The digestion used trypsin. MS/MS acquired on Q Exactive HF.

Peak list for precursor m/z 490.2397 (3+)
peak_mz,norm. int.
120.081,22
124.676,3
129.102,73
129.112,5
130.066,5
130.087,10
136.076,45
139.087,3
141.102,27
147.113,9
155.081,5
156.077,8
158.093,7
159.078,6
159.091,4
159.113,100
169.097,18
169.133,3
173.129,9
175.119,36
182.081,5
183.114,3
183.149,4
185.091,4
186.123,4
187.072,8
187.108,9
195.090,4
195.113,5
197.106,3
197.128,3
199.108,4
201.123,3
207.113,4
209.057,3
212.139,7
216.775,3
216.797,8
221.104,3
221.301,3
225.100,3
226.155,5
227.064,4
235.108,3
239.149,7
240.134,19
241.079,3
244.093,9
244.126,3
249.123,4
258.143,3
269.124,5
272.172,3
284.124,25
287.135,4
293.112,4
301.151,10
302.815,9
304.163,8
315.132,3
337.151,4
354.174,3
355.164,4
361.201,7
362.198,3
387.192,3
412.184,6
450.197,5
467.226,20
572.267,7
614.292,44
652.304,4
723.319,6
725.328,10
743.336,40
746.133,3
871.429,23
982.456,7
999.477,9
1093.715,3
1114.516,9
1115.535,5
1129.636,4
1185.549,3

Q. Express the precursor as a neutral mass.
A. Computed: 1467.697 Da. Method: (m/z − 1.00728) × 3.

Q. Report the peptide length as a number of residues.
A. The peptide is 12 residues long.

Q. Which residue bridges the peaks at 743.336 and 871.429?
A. The spacing comes out at 128.093. That corresponds to lysine (K), residue mass 128.095.

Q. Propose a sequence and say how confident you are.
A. SVPADQKEFYER
Confidence: 99%
Other contenders: none in contention

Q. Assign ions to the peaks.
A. 175.119: y1, 304.163: y2, 467.226: y3, 614.292: y4, 743.336: y5, 871.429: y6, 1114.516: y8, 1185.549: y9, 187.108: b2, 158.093: y1-NH3, 287.135: y2-NH3, 450.197: y3-NH3, 725.328: y5-H2O, 982.456: y7-NH3, 169.097: b2-H2O, 159.113: a2, 159.078: int AD-CO, 169.133: int VP-CO, 187.072: int AD, 197.128: int VP, 240.134: int KE-H2O, 244.093: int DQ, 258.143: int KE, 284.124: int PAD, 293.112: int YE, 315.132: int ADQ, 412.184: int PADQ, 120.081: immonium F, 129.112: immonium R, 136.076: immonium Y

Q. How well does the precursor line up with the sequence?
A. theoretical_mz=490.2404; error=-1.5 ppm.